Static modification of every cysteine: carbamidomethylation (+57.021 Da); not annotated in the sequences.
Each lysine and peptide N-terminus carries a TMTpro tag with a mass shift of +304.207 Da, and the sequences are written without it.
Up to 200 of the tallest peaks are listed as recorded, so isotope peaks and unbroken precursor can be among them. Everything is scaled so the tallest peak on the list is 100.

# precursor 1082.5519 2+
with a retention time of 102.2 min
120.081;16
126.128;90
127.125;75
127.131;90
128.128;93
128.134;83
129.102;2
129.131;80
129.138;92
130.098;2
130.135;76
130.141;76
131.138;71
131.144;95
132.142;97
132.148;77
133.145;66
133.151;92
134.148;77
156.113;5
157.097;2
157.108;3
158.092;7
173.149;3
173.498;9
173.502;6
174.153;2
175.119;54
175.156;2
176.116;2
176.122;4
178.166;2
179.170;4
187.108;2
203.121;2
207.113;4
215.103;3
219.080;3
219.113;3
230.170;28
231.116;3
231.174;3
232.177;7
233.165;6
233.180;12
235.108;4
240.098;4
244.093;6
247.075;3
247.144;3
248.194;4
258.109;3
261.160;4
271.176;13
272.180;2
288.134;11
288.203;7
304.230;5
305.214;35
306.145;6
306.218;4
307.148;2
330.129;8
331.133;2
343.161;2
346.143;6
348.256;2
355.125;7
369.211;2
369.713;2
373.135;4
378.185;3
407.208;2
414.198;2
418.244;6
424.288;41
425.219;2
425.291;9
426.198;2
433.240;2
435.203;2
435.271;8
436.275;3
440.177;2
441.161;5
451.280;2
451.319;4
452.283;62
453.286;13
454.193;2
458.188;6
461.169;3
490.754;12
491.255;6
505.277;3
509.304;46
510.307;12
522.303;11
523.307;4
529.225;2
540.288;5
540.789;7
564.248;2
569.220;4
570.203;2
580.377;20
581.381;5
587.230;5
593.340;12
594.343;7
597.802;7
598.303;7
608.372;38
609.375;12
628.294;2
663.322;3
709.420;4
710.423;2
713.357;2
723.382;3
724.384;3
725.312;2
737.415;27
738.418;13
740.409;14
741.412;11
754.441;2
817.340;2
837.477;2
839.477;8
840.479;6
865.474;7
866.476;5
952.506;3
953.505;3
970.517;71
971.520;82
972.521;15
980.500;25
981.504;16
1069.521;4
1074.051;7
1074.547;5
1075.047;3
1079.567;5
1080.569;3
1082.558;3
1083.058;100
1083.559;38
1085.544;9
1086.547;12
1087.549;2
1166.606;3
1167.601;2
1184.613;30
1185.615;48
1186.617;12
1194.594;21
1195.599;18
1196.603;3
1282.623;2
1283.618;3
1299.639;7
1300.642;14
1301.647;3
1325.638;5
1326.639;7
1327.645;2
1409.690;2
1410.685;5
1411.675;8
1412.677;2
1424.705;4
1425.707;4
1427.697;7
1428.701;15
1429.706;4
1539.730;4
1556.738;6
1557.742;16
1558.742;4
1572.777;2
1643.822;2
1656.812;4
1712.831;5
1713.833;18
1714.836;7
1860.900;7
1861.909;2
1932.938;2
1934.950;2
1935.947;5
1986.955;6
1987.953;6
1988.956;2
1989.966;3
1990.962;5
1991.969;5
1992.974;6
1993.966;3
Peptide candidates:
- FGVEQDVDMVFASFIR [99%]
Precursor mass error: -4.7 ppm
Intensity explained: 81%
Bonds covered: 15 of 15
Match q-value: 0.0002
Measured neutral mass: 2163.089 Da
Fragment annotation:
reporter ion	132.142
reporter ion	131.144
reporter ion	128.128
reporter ion	129.138
reporter ion	133.151
reporter ion	126.128
reporter ion	127.131
reporter ion	128.134
y8 M+1	971.520
reporter ion	129.131
reporter ion	132.148
reporter ion	134.148
reporter ion	130.135
reporter ion	130.141
reporter ion	127.125
y8	970.517
reporter ion	131.138
reporter ion	133.145
b1	452.283
y1	175.119
b2	509.304
a1	424.288
b3	608.372
cleaved tag	305.214
y10	1184.613
b4	737.415
b6	980.500
b8	1194.594
a3	580.377
b8 M+1	1195.599
b6 M+1	981.504
imm. F	120.081
y8 M+2	972.521
y6	740.409
y2-NH3	271.176
b1 M+1	453.286
b4 M+1	738.418
y9 M+1	1086.547
y5	593.340
b3 M+1	609.375
b2 M+1	510.307
y4	522.303
y6 M+1	741.412
int. FAS-H2O	288.134
y9	1085.544
a1 M+1	425.291
y3	435.271
int. DVD	330.129
y7	839.477
b5	865.474
y2	288.203
y12	1427.697
y1-NH3	158.092
y11	1299.639
y5 M+1	594.343
precursor-NH3(2+)	1074.051
b9 M+1	1326.639
int. EQD-H2O	355.125
y7 M+1	840.479
int. FI-CO	233.165
int. VDM	346.143
y13	1556.738
int. QDVD	458.188
y3-NH3	418.244
int. QD	244.093
int. FAS	306.145
y15	1712.831
b5 M+1	866.476
b9	1325.638
a3 M+1	581.381
b7	1079.567
precursor-NH3(2+) M+1	1074.547
b10 M+1	1425.707
int. FI	261.160
int. EQ-H2O	240.098
int. SF-CO	207.113
int. SF	235.108
a4	709.420
cleaved tag M+1	306.218
int. EQD	373.135
y4 M+1	523.307
y1 M+1	176.122
b10	1424.705
y3 M+1	436.275
b7 M+1	1080.569
int. DM	247.075
int. MVF	378.185
y6-NH3	723.382
int. DVDM	461.169
int. FA	219.113
y4-NH3	505.277
int. EQ	258.109
precursor(2+)	1082.558
y8-H2O M+1	953.505
int. MV	231.116
int. VF	247.144
b8 M+2	1196.603
y10-H2O	1166.606
int. DM-CO	219.080
y8-H2O	952.506
y1-H2O	157.108
precursor-NH3(2+) M+2	1075.047
int. DV	215.103
int. GV-CO	129.102
b9 M+2	1327.645
int. MV-CO	203.121
a5	837.477
y10-H2O M+1	1167.601
int. QDV	343.161
y9 M+2	1087.549
y12-H2O	1409.690
int. DV-CO	187.108
y11-NH3	1282.623
int. GV	157.097
int. DVD M+1	331.133
y2-NH3 M+1	272.180
int. FAS M+1	307.148
a4 M+1	710.423
int. GVEQ	414.198

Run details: This one is from Rattus norvegicus. Digestion: trypsin. Which instrument and fragmentation? Orbitrap Fusion and HCD.